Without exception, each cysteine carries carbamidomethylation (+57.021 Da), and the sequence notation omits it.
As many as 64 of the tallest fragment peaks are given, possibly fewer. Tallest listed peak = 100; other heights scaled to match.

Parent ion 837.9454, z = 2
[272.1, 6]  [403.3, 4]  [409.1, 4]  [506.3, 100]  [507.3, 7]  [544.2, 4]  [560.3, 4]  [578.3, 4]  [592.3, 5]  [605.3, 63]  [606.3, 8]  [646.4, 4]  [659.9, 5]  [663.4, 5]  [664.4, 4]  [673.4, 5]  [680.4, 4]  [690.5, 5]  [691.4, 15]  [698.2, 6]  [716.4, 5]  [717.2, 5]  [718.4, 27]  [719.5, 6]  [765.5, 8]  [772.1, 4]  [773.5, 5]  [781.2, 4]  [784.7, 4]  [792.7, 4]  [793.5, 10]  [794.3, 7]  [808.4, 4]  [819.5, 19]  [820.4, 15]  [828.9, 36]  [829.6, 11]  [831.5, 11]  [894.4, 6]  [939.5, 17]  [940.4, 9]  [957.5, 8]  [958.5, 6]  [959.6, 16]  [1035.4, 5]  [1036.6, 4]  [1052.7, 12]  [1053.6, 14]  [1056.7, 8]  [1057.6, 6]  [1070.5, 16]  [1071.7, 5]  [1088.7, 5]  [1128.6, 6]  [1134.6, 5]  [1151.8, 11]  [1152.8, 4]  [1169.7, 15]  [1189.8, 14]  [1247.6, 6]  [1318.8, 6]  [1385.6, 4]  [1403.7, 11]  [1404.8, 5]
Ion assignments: y2 at 272.1, y3 at 409.1, y4 at 506.3, y4 iso1 at 507.3, y5 at 605.3, y5 iso1 at 606.3, y11^2+ at 659.9, b6-H2O at 698.2, y6 at 718.4, y6 iso1 at 719.5, y13^2+ at 773.5, parent-H2O^2+ at 828.9, y7 at 831.5, b8-H2O at 939.5, b8 at 957.5, b8 iso1 at 958.5, y8 at 959.6, b9-H2O at 1052.7, b9-NH3 at 1053.6, b9 at 1070.5, b9 iso1 at 1071.7, y9 at 1088.7, b10 at 1169.7, y10 at 1189.8, y11 at 1318.8, b12 at 1403.7, b12 iso1 at 1404.8
Likeliest peptide: ENIETEQLIVPHPR
Conf.: 99%
Modified residues: none | Formula: C73H119N21O24 | Calculated mass: 1673.8737 Da | Error: +1.5 ppm | Intensity explained: 65% | Cleavages seen: 11 of 13

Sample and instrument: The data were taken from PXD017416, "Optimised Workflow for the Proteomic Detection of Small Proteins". Sample organism: Bacillus subtilis subsp. subtilis str. 168. Experimental condition: strain: 168 trp+; material: cells; extract: trypsin digest; method: LTQ Orbitrap Elite, CID. Protein cleavage by trypsin. Precursors were fragmented using CID. Fragment masses are of low resolution, good to about 0.5 m/z.